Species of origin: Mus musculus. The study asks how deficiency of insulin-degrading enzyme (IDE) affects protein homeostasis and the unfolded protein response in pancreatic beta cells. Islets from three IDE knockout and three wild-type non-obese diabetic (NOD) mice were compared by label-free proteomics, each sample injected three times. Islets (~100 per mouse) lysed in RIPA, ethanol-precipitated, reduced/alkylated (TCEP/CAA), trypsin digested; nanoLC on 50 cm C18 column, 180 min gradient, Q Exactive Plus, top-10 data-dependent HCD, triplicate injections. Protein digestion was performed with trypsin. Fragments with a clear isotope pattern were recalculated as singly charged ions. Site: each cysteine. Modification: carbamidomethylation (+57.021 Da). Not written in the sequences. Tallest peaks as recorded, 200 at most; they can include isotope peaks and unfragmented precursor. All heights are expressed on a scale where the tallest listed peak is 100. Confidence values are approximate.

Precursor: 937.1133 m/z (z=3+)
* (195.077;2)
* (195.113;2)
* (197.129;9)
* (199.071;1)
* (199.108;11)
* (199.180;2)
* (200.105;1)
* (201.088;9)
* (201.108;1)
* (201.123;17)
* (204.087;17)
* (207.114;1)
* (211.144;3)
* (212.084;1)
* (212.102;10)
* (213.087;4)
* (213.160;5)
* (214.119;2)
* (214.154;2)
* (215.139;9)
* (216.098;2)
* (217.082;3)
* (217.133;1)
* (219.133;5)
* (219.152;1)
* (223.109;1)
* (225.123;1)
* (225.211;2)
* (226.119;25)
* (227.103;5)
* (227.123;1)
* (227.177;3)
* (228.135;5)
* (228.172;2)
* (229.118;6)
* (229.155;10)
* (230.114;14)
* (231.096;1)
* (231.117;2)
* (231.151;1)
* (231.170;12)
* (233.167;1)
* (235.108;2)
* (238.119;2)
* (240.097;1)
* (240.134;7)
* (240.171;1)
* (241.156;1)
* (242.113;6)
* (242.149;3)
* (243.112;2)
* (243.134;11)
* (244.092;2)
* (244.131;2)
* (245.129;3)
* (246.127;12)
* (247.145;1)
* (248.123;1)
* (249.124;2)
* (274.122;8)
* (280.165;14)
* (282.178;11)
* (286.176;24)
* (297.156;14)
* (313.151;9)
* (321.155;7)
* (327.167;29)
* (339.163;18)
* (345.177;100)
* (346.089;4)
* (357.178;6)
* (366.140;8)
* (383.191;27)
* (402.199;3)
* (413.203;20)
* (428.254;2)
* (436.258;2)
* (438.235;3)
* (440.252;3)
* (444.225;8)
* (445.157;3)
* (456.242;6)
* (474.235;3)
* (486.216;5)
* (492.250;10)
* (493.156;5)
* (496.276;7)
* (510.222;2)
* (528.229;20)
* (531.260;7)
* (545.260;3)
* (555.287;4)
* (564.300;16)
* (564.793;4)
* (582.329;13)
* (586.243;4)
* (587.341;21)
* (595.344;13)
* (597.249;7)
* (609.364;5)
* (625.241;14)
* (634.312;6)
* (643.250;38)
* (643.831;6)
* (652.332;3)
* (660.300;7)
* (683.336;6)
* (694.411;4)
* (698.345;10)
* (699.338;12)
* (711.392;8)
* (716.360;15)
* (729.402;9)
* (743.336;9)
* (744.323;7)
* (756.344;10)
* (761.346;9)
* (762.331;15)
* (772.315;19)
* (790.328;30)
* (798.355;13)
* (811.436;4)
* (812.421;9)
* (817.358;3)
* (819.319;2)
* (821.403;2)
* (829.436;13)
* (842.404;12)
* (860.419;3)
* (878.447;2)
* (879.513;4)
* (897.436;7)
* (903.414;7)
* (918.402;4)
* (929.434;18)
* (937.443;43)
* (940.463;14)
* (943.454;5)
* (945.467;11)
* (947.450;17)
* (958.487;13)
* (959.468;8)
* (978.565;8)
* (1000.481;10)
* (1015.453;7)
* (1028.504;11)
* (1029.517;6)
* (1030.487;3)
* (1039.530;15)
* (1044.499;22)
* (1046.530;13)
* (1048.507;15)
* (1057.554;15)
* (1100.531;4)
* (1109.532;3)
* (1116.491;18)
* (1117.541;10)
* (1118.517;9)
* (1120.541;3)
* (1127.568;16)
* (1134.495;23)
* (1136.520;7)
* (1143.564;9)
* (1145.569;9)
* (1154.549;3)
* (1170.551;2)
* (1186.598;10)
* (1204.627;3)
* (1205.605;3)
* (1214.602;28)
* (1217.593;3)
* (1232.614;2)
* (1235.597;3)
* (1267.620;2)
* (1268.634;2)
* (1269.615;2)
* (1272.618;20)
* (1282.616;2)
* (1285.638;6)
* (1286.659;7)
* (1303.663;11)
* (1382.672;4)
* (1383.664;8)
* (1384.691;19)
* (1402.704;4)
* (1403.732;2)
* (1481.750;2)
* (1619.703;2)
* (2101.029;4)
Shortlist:
1) LATPAQFSETVSAVCLPTVDDDFPAGT, 0.90
PTMs: only the fixed ones
Formula: C123H189N29O44S
Precursor error: +0.6 ppm
Share of listed intensity explained: 32%
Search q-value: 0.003
From protein: Chymotrypsinogen B (Ctrb1, Q9CR35)
Protein positions: 126-152
Measured neutral mass: 2808.318 Da
Cleavage: one end was not made by the enzyme
Stretches of unproven order: L1-T3, P4-Q6, S8-E9, C15-L16, P17-D22, A25-T27
Peak annotations: y3 +AGT (248.123), y4 +P (345.177), y5 +F (492.250), y11 (1134.495), b3 +LAT (286.176), b6 +PAQ (582.329), b7 +F (729.402), b9 +SE (945.467), b10 +T (1046.530), b11 +V (1145.569), b12 +S (1232.614), b13 +A (1303.663), b14 +V (1402.704), y3-H2O (230.114), y4-H2O (327.167), y5-H2O (474.235), y8-H2O (819.319), y9-H2O (918.402), y11-H2O (1116.491), b5-H2O (436.258), b7-H2O (711.392), b10-H2O (1028.504), b11-H2O (1127.568), b12-H2O (1214.602), b13-H2O (1285.638), b14-H2O (1384.691), a12 (1204.627), internal-PAG (226.119), internal-PAQ (297.156), internal-DDD (346.089), internal-PTVD (413.203), internal-PAQF (444.225), internal-VDDD (445.157), internal-DDDF (493.156), internal-PTVDD (528.229), internal-PAQFS (531.260), internal-PAQFSE (660.300), internal-PAG M+1 (227.123), y3-H2O M+1 (231.117)